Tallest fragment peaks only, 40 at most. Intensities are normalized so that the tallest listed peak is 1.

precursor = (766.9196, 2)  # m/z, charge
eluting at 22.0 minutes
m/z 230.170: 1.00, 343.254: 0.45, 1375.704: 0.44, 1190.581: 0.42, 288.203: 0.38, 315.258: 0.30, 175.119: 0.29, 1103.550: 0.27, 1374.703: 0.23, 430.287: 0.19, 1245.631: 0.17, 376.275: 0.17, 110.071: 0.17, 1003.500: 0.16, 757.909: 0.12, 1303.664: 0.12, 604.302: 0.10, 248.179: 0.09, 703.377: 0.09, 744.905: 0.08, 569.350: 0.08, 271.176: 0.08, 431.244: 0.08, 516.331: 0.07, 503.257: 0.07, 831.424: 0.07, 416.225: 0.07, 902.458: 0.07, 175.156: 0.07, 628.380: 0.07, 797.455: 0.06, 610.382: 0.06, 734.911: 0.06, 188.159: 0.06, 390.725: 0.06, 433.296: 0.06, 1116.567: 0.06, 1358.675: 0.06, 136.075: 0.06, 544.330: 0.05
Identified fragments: 230.17 [cleaved tag]; 343.25 [b1]; 1190.58 [y10]; 288.20 [y2]; 315.26 [a1]; 175.12 [y1]; 1103.55 [y9]; 430.29 [b2]; 1245.63 [b9]; 1003.50 [b7]; 757.91 [precursor-H2O++]; 271.18 [y2-NH3]; 628.38 [b4]
Possible sequences:
1) [+229.1629]-ISPTC[+57.0215]TNLELR | very high
Mass error: +1.0 ppm; Bonds covered: 6 of 10; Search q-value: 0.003; Organism: Gallus gallus; Termini: one end was not made by the enzyme

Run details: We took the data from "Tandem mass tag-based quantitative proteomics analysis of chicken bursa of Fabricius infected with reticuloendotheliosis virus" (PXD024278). Sample from Gallus gallus. Sample conditions: strain: specific-pathogen-free chicken; material: bursa of Fabricius; fraction: 5. Proteolysis was carried out with trypsin. Spectra were recorded on Q Exactive Plus using HCD fragmentation.